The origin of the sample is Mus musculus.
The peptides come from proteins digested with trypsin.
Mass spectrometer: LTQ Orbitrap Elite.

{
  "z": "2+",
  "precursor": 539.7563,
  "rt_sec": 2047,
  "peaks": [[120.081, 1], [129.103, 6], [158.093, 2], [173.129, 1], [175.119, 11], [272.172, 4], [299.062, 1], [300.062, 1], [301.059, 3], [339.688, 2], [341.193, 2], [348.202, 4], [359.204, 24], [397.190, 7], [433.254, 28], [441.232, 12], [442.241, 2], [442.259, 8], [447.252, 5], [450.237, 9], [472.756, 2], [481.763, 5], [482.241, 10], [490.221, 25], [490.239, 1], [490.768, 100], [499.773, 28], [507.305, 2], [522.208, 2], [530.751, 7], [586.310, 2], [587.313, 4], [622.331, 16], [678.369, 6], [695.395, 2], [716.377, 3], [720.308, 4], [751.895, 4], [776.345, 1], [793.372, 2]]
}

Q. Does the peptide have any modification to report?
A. Yes: phosphorylation on T6.

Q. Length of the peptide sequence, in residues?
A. Length: 9 residues.

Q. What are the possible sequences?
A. DGLPRT(+79.97)PSR - 99%

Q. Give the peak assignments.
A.
ion	m/z
y1-NH3	158.09
y1	175.12
y3-H2O	341.19
y6-H3PO4++	348.20
y3	359.20
y6++	397.19
y8-H3PO4++	433.25
y4-H3PO4	442.24
y8++	482.24
precursor-H3PO4++	490.77
y4-H2O	522.21
precursor-H2O++	530.75
b6-H3PO4	622.33
y6-H3PO4	695.40
b6	720.31
y6-NH3	776.35
y6	793.37

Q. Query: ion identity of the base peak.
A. The peak at m/z 490.768 is assigned to precursor-H3PO4++, which represents the whole peptide after loss of phosphoric acid.

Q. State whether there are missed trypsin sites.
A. No cut occurred after R5, so the count is 1.